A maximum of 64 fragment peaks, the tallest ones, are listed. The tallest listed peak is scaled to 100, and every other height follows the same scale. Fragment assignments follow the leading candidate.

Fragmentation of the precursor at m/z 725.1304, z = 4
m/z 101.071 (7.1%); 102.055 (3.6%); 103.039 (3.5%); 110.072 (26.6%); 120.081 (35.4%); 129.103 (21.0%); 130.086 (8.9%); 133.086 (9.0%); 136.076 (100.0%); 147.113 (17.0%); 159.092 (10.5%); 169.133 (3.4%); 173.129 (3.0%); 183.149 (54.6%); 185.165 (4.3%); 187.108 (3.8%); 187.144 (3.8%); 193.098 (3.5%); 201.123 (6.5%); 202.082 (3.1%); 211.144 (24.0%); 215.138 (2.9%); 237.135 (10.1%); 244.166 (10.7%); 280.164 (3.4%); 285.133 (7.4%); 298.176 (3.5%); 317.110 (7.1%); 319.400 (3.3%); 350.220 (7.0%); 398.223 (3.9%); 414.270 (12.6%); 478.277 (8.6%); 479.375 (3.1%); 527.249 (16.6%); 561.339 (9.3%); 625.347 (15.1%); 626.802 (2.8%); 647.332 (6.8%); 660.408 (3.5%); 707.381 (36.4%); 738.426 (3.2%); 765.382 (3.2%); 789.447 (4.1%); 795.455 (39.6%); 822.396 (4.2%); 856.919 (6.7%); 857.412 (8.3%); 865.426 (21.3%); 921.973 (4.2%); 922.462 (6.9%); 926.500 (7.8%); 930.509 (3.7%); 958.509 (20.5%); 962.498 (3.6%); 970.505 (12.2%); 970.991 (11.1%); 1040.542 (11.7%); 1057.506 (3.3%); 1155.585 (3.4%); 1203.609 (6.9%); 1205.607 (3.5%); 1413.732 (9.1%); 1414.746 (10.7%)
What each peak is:
  101.071 immonium Q
  102.055 immonium E
  110.072 immonium H
  120.081 immonium F
  129.103 y1-H2O
  130.086 y1-NH3
  136.076 immonium Y
  147.113 y1
  173.129 IS-CO internal
  183.149 PI-CO internal
  201.123 IS internal
  202.082 SN internal
  211.144 PI internal
  237.135 b2
  280.164 PIS-H2O internal
  298.176 PIS internal
  317.110 SND internal
  350.220 b3
  398.223 b7^2+
  414.270 y4
  478.277 b4
  527.249 PISND internal
  561.339 y5
  625.347 b5
  647.332 y17^3+
  660.408 y6
  707.381 y12^2+
  738.426 b6
  789.447 y7
  795.455 b7
  856.919 y15-NH3^2+
  865.426 y15^2+
  921.973 y16^2+
  926.500 y8
  958.509 b8
  970.505 y17^2+
  1040.542 y9
  1203.609 y10
  1413.732 y12
  1414.746 y12 iso1
Top candidate: VHLQFLGYPISNDPLYNHEVFGPLK
Match probability: 99%
Modified residues: none | Theoretical neutral mass: 2896.4912 Da | Precursor error: +0.4 ppm | Intensity explained: 83% | Bond coverage: 18 of 24 | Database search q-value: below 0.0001 | Source protein: Pseudouridylate synthase RPUSD2 (RluA-2, Q9VKU8) | Position in protein: 367-391 | Observed mass: 2896.492 Da

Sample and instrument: In terms of species, the sample is from Drosophila melanogaster. Protease used: trypsin. MS/MS on Q Exactive, fragmentation by HCD.